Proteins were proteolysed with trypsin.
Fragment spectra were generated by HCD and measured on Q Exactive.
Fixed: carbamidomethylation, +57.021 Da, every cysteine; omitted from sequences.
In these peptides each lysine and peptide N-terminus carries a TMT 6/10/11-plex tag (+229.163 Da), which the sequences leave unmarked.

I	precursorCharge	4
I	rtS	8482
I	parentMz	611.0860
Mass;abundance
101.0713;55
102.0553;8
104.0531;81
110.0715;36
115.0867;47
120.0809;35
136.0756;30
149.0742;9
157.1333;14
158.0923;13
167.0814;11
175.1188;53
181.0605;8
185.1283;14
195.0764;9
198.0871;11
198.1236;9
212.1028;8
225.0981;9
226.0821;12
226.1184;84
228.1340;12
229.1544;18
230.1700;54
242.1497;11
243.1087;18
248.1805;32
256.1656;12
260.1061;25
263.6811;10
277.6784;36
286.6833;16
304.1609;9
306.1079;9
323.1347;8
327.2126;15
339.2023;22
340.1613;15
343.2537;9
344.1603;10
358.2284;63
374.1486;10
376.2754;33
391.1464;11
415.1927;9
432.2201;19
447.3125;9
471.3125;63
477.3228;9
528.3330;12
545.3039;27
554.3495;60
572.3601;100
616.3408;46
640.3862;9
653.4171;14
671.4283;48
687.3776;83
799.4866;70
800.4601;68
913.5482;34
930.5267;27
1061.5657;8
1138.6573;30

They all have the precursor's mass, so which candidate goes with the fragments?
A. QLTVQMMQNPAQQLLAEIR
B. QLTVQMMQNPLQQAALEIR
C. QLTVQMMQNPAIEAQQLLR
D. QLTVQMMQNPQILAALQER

D - QLTVQMMQNPQILAALQER. Ion types: b and y; matched: 9 for A, 10 for B, 9 for C and 16 for D.

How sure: firm
Interpreted peaks: y1 = 175.1188, y2 = 304.1609, y3 = 432.2201, y4 = 545.3039, y5 = 616.3408, y6 = 687.3776, y7 = 800.4601, y8 = 913.5482, y10 = 1138.6573, b1 = 358.2284, b2 = 471.3125, b3 = 572.3601, b4 = 671.4283, b5 = 799.4866, b6 = 930.5267, b7 = 1061.5657, y1-NH3 = 158.0923, y3-NH3 = 415.1927, b3-H2O = 554.3495, b4-H2O = 653.4171, internal-LA-CO = 157.1333, internal-LA = 185.1283, internal-PQ-CO = 198.1236, internal-NP = 212.1028, internal-PQ = 226.1184, internal-VQ = 228.1340, internal-QI = 242.1497, internal-QN = 243.1087, internal-LAA = 256.1656, internal-QM = 260.1061, internal-PQI = 339.2023, internal-QNP = 340.1613, internal-MQN = 374.1486, internal-QMM = 391.1464, Imm-Q = 101.0713, Imm-E = 102.0553, Imm-M = 104.0531, whole tag = 230.1700